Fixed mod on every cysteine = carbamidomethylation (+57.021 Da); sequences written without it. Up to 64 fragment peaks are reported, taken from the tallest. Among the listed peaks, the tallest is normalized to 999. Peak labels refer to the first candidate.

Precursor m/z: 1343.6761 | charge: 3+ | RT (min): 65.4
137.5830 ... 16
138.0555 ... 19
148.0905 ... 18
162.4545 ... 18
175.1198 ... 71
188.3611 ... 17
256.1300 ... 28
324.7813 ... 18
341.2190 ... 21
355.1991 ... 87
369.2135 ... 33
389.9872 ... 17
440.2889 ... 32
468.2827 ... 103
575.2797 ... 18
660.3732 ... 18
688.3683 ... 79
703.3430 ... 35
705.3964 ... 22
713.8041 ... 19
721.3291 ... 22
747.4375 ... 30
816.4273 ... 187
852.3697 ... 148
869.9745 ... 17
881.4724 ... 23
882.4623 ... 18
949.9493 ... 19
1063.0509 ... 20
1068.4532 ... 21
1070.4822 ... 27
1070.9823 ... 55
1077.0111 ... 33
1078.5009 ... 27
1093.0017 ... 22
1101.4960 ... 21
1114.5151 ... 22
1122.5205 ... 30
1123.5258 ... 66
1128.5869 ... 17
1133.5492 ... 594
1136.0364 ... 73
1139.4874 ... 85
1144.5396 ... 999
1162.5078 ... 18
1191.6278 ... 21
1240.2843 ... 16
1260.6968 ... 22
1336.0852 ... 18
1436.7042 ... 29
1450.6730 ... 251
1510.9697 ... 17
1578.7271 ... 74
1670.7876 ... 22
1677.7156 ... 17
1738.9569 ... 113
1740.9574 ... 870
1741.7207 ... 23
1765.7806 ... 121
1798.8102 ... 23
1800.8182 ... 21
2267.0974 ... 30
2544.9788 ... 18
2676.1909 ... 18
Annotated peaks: 175.1198 y1 | 721.3291 y6 | 852.3697 y7 | 1068.4532 y9 | 1139.4874 y10 | 1450.6730 y13 | 1578.7271 y14 | 1798.8102 y16 | 1077.0111 y20²⁺ | 1133.5492 y21²⁺ | 882.4623 b16²⁺ | 575.2797 b10-NH3²⁺ | 256.1300 PSA internal | 355.1991 PSAV internal | 369.2135 IPSA internal
First choice: [+43.0058]-FRFTQAGSEVSALLGRIPSAVGYQPTLATDMGTMQER
Conf.: 90%
Other contenders: none in contention
Modified residues: carbamylation on the N-terminus; Molecular formula: C174H278N50O56S2; From protein: ATP synthase F(1) complex subunit beta, mitochondrial (ATP5F1B, P06576); Protein's organism: Homo sapiens

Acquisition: Species of origin: Homo sapiens. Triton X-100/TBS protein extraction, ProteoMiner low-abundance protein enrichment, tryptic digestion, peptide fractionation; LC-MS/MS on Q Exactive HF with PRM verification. Fragmentation was done with HCD.